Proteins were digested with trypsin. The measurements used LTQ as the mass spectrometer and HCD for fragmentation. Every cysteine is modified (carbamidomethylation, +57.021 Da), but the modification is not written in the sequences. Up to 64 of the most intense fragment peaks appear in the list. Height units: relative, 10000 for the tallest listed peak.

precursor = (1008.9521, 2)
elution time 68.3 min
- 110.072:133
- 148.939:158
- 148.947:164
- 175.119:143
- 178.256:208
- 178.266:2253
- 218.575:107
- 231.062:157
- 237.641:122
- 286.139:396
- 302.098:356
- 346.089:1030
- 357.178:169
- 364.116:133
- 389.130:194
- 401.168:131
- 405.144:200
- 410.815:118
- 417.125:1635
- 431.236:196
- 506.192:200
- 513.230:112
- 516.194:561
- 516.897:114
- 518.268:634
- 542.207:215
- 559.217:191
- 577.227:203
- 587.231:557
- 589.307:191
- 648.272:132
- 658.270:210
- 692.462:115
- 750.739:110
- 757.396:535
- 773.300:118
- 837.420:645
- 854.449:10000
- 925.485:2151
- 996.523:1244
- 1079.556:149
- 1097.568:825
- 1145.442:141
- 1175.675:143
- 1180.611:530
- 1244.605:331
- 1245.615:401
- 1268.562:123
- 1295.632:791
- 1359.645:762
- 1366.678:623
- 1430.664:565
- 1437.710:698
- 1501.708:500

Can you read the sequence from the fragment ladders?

For precursor m/z 1008.9521 and charge 2+: neutral mass 2015.890 Da.

y ions read from the C-terminal end; the starting point is water plus a proton (19.018):
y1 175.119: +156.101 = R
y3 431.236: +256.117 = tentatively Q + Q
y4 518.268: +87.032 = S
y5 589.307: +71.039 = A
y7 757.396: +168.089 = possibly A + P (order not shown)
y8 854.449: +97.053 = P
y9 925.485: +71.036 = A
y10 996.523: +71.038 = A
y11 1097.568: +101.045 = T
y12 1244.605: +147.037 = M(+15.99)
y13 1359.645: +115.040 = D
y14 1430.664: +71.019 = A
y15 1501.708: +71.044 = A
Interval from the last y ion to the full peptide (MH+): 515.19 = an unread stretch

b ladder, read from the N-terminal end, beginning with a proton (1.007):
b2 231.062: +230.055 = tentatively D + D
b3 346.089: +115.027 = D
b4 417.125: +71.036 = A
b5 516.194: +99.069 = V
b6 587.231: +71.037 = A
b7 658.270: +71.039 = A
b8 773.300: +115.030 = D

Putting the steps together: [230.055]DAVAADM(ox)TAAP[168.089]AS[256.117]R. This is not a full sequence.

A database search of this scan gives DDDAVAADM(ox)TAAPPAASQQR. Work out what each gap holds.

Gap 230.055 -> DD (230.054)
Gap 168.089 -> PA (168.090)
Gap 256.117 -> QQ (256.117)
Its calculated mass is 2015.885 Da, and the precursor gives 2015.890.

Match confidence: confident, 99%
Assigned peaks: 175.12 y1+, 431.24 y3+, 518.27 y4+, 589.31 y5+, 757.40 y7+, 854.45 y8+, 925.49 y9+, 996.52 y10+, 1097.57 y11+, 1244.61 y12+, 1359.65 y13+, 1430.66 y14+, 1501.71 y15+, 231.06 b2+, 346.09 b3+, 417.13 b4+, 516.19 b5+, 587.23 b6+, 658.27 b7+, 773.30 b8+, 837.42 y8-NH3+, 1079.56 y11-H2O+, 1180.61 y12-CH4SO+, 1295.63 y13-CH4SO+, 1366.68 y14-CH4SO+, 1437.71 y15-CH4SO+, 1145.44 b12-H2O+, 389.13 a4+, 286.14 internal DAV, 302.10 internal DDA, 357.18 internal DAVA, 364.12 internal DM(ox)T, 401.17 internal DDAV, 405.14 internal AADM(ox), 1245.62 y12+ isotope